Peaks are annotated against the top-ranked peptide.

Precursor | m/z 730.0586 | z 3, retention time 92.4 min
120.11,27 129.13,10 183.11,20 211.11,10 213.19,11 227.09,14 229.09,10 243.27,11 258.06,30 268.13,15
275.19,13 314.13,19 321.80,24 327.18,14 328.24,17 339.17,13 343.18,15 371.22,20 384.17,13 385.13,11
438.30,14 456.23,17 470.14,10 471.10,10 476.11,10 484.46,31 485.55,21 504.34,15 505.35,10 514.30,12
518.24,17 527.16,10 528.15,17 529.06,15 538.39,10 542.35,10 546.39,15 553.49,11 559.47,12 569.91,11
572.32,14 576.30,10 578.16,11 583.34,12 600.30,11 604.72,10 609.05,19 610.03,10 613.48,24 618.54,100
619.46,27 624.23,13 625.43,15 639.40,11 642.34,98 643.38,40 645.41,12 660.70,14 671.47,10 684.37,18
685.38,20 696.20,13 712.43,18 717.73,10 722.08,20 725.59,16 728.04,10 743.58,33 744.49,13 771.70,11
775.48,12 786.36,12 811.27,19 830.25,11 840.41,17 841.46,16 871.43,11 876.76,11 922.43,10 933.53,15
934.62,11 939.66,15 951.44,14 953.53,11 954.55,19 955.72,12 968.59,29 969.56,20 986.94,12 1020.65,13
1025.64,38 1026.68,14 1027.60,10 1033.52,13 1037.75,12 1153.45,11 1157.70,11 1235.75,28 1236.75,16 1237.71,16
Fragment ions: 258.06 = b3, 371.22 = b4, 484.46 = b5, 569.91 = y11²⁺, 613.48 = b6, 618.54 = y12²⁺, 642.34 = y6, 643.38 = y6 M+1, 684.37 = b7, 743.58 = y7, 744.49 = y7 M+1, 840.41 = b9, 871.43 = y8, 953.53 = b10, 968.59 = y9, 969.56 = y9 M+1, 1025.64 = y10, 1026.68 = y10 M+1, 1235.75 = y12, 1236.75 = y12 M+1
Peptide: AADLLEAVGLPLGPQTPPGSER
Conf.: secure
Close rivals: n/a
Modifications: none
Formula: C96H158N26O32
Error: +0.2 ppm
Explained intensity: 35%
Bond coverage: 13 of 21
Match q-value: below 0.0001
Taxon: Toxoplasma gondii
Order not fixed by the main ion series: A1-D3, V8-G9, P17-R22

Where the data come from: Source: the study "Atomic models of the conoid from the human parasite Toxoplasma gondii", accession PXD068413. The sample is from Toxoplasma gondii. The digest was prepared with trypsin. Spectra were acquired on Orbitrap Eclipse. Fragments were measured at unit resolution, so match them within 0.5 m/z.